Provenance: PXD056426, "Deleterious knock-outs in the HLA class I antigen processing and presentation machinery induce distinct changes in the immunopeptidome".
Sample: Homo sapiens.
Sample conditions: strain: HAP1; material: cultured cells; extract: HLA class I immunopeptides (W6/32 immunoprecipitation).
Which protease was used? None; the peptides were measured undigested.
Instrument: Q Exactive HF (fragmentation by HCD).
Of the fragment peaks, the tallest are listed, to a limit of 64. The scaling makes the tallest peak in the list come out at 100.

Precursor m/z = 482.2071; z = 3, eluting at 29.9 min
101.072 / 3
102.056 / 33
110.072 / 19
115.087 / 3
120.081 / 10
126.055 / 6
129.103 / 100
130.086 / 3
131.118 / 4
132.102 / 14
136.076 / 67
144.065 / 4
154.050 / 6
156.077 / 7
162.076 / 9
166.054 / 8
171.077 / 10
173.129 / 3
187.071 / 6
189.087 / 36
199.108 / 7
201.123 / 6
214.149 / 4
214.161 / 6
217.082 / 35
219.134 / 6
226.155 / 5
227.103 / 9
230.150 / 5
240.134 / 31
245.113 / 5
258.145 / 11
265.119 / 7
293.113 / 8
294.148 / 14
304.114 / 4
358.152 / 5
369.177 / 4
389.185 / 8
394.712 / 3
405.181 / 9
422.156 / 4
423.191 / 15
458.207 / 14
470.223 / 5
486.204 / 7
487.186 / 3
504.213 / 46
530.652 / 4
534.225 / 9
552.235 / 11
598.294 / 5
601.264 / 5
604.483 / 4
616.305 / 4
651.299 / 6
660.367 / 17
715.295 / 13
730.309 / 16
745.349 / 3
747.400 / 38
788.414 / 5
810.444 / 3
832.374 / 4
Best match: KEMDPEYEEKM[Oxidation]
Estimated confidence: confident, 99%
Not ruled out: none
PTMs: oxidation on M11 | Elemental formula: C60H93N13O24S2 | Cleavages seen: 9 of 10 | Source protein: SWI/SNF-related matrix-associated actin-dependent regulator of chromatin subfamily A member 1 (SMARCA1, P28370) | Position in protein: 77-87 | Organism: Homo sapiens | Residues whose order the peaks leave open: K1-E2
Fragment matches: {"166.05": "y1+", "294.15": "y2+", "423.19": "y3+", "552.24": "y4+", "715.30": "y5+", "358.15": "y5++", "258.15": "b2+", "389.19": "b3+", "504.21": "b4+", "601.26": "b5+", "730.31": "b6+", "405.18": "y3-H2O+", "534.23": "y4-H2O+", "651.30": "y5-CH4SO+", "240.13": "b2-H2O+", "486.20": "b4-H2O+", "487.19": "b4-NH3+", "230.15": "a2+", "422.16": "int(EYE)", "102.06": "E immonium", "136.08": "Y immonium"}